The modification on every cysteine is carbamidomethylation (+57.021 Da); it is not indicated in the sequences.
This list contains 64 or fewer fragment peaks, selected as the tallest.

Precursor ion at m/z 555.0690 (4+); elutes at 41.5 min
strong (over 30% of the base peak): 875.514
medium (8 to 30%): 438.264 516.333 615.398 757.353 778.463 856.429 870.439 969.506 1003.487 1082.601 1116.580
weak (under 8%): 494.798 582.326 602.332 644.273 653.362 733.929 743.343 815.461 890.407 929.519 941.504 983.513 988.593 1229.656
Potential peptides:
  LFVLDYHDLLLPYVNKVR (confidence 0.99)
Modifications: none
Chemical formula: C107H165N25O26
Calculated monoisotopic mass: 2216.2358 Da
Intensity explained: 73%
Cleavages seen: 11 of 17
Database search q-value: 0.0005
Observed mass: 2216.247 Da
Residues whose order the peaks leave open: L1-V3, H7-D8, N15-R18
Peak identities:
ion	m/z
y(4)	516.333
y(5)	615.398
y(6)	778.463
y(7)	875.514
y(7)^2	438.264
y(8)	988.593
y(8)^2	494.798
y(12)^2	733.929
y(13)^2	815.461
y(14)^3	582.326
y(15)^2	929.519
b(8)	1003.487
b(9)	1116.580
b(10)	1229.656
b(7)-H2O	870.439
int. PYVNK	602.332

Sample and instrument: The sample derives from Arabidopsis thaliana. Conditions of this sample: strain: Col-0; time: 2.5 weeks growth; medium: soil, 16 hour photoperiod. Digestion enzyme: trypsin. Acquired on Q Exactive.